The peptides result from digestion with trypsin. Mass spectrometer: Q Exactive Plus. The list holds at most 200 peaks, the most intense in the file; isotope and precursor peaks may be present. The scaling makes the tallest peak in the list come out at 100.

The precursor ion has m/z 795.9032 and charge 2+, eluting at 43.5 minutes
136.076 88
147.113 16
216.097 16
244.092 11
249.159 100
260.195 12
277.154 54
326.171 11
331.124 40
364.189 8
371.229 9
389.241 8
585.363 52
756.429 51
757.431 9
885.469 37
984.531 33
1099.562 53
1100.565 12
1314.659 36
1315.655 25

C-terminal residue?
Lysine (K).

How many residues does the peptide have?
Residue count: 14.

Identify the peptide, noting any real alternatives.
IYSQDVEGNPVEIK
Assignment confidence: secure, 99%
Next best: none

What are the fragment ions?
136.076	imm(Y)
147.113	y_1
216.097	int. SQ
244.092	int. QD
249.159	a_2
260.195	y_2
277.154	b_2
326.171	int. PVE
331.124	int. SQD
364.189	b_3
371.229	y_3-H2O
389.241	y_3
585.363	y_5
756.429	y_7
757.431	y_7 iso1
885.469	y_8
984.531	y_9
1099.562	y_10
1100.565	y_10 iso1
1314.659	y_12
1315.655	y_12 iso1

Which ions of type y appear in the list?
y1, y2, y3, y5, y7, y8, y9, y10 and y12.

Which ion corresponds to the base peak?
m/z 249.159 is identified as a_2, representing the first 2 residues (IY), charge 1+, minus CO.

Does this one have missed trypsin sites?
None were missed.